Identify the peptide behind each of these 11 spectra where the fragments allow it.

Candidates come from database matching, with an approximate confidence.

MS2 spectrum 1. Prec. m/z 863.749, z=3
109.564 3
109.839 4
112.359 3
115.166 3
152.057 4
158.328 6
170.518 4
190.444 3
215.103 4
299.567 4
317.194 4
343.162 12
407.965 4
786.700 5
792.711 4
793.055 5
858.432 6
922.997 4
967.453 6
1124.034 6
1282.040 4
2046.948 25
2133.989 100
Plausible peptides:
  VDQLSNDVNAMRSDVQAAKDDAAR 60%
Observed mass: 2588.225 Da
Assigned peaks: y3 +AAR (317.19); y19 (2046.95); y20 +S (2133.99); y21++ +L (1124.03); b2 +VD (215.10); b3 +Q (343.16); b9-H2O (967.45)

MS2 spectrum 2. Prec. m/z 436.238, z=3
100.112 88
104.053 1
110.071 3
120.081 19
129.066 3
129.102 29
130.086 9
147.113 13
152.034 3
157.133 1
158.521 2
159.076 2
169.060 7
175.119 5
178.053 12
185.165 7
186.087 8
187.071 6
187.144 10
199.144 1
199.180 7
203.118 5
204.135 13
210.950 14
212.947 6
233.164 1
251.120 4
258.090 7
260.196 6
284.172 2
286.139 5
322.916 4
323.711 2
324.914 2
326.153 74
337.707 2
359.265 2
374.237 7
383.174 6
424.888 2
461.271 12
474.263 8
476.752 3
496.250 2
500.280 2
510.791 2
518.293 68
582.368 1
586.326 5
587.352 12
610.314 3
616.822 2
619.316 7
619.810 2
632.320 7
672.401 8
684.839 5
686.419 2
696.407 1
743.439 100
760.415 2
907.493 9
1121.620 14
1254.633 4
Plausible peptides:
  GQTLFKAGDELK 90%
Calculated mass: 1305.6929 Da
Share of listed intensity explained: 19%
Backbone bonds with an ion: 7 of 11
Observed mass: 1305.692 Da
Assigned peaks: y1 +K (147.11); y2 +L (260.20); y6 (632.32); y7 +K (760.42); y8 +F (907.49); y9++ +L (510.79); y10 +T (1121.62); b2 +GQ (186.09); y1-H2O (129.10); y1-NH3 (130.09); y11-NH3++ (616.82); b2-NH3 (169.06); immonium F (120.08)

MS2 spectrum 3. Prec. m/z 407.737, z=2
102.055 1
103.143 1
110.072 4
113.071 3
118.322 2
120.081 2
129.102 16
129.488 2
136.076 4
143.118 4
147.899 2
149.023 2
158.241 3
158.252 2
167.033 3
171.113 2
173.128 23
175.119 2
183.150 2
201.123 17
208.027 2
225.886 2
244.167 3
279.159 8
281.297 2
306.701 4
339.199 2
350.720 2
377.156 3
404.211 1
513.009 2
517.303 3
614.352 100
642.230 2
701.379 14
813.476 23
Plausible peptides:
  ISPLQEK 55%
Observed mass: 813.459 Da
Assigned peaks: y3 +QEK (404.21); y4 +L (517.30); y5 +P (614.35); y6 +S (701.38); b2 +IS (201.12); y1-H2O (129.10); a2 (173.13); immonium E (102.06)

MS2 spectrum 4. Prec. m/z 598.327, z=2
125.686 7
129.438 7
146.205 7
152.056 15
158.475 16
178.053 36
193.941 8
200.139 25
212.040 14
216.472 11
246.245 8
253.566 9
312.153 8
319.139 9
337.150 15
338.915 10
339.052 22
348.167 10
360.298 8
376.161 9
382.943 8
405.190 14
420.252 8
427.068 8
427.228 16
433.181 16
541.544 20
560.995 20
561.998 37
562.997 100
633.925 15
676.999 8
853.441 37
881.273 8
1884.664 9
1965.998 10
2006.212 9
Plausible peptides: not identified
Observed mass: 1194.639 Da

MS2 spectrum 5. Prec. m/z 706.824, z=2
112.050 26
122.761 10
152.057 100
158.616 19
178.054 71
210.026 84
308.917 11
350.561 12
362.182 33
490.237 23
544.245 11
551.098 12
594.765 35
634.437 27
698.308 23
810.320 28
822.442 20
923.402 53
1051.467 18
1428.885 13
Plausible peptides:
  [-17.0265]-QIHQLMENC[+57.0215]TR 90%
Calculated mass: 1411.6337 Da
Share of listed intensity explained: 34%
Backbone bonds with an ion: 4 of 10
Observed mass: 1411.633 Da
Assigned peaks: y6 (810.32); y7 +L (923.40); y8 +Q (1051.47); y9++ +H (594.77); b3 +[-17.0265]-QIH (362.18); b4 +Q (490.24); precursor-NH3++ (698.31)

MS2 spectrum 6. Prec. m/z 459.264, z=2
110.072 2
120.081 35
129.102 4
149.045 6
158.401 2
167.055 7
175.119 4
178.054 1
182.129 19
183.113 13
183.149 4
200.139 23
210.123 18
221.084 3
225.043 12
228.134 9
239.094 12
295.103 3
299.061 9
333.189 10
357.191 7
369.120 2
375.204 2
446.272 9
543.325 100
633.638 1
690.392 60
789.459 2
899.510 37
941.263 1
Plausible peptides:
  QVFPLTGR 98%
Calculated mass: 916.5131 Da
Share of listed intensity explained: 67%
Backbone bonds with an ion: 6 of 7
Observed mass: 916.513 Da
Assigned peaks: y1 +R (175.12); y3 +TG (333.19); y4 +L (446.27); y5 +P (543.33); y6 +F (690.39); y7 +V (789.46); b2 +QV (228.13); b3 +F (375.20); b2-H2O (210.12); b3-H2O (357.19); a2 (200.14); immonium F (120.08)

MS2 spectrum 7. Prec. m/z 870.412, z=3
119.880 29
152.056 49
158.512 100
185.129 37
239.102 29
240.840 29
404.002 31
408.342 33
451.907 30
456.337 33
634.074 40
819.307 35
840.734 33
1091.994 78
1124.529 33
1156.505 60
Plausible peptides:
  ALLEFDDQEPQLQNEIREM[+15.9949]M[+15.9949]K 60%
Observed mass: 2608.214 Da
Assigned peaks: y17++ (1091.99); y18++ +E (1156.51); b2 +AL (185.13)

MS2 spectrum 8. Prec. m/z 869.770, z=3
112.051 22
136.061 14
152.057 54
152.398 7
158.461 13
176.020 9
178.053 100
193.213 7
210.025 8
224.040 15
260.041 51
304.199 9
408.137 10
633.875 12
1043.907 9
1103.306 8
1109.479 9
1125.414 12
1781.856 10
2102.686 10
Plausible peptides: unassigned
Observed mass: 2606.288 Da

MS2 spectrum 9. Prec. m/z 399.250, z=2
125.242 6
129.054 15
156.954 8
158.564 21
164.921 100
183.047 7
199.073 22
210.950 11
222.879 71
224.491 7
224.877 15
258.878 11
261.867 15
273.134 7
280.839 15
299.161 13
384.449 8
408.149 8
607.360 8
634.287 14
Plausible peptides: not identified
Observed mass: 796.485 Da

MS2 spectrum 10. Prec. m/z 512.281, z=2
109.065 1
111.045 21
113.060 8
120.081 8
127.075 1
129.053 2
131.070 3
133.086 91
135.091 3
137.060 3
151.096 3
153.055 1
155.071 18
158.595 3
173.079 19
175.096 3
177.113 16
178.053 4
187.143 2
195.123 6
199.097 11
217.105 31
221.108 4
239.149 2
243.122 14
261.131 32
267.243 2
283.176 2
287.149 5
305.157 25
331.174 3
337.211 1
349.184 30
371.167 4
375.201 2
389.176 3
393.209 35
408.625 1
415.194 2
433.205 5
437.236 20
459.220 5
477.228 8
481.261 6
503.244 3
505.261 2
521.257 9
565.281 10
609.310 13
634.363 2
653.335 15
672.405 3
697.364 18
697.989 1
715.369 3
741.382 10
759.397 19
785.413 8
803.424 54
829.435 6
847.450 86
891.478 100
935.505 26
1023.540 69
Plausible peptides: unidentified
Observed mass: 1022.547 Da

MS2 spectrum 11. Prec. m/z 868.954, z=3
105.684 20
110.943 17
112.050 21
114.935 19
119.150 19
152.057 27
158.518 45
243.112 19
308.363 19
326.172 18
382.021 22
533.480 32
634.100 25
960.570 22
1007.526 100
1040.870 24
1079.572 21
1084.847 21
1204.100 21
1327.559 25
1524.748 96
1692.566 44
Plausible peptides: unknown
Observed mass: 2603.840 Da

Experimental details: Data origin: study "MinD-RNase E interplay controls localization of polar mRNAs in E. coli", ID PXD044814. Organism(s): Escherichia coli. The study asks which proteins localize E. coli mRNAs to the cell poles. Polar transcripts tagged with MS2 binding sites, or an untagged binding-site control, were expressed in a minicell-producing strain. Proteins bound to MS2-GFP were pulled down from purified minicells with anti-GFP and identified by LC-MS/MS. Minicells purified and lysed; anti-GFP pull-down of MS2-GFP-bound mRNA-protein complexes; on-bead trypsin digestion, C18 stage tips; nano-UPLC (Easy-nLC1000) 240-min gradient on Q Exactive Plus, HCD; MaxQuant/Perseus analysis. enzyme=trypsin. Source instrument: Q Exactive Plus. Where isotope peaks gave a fragment's charge, it was converted to its singly charged m/z.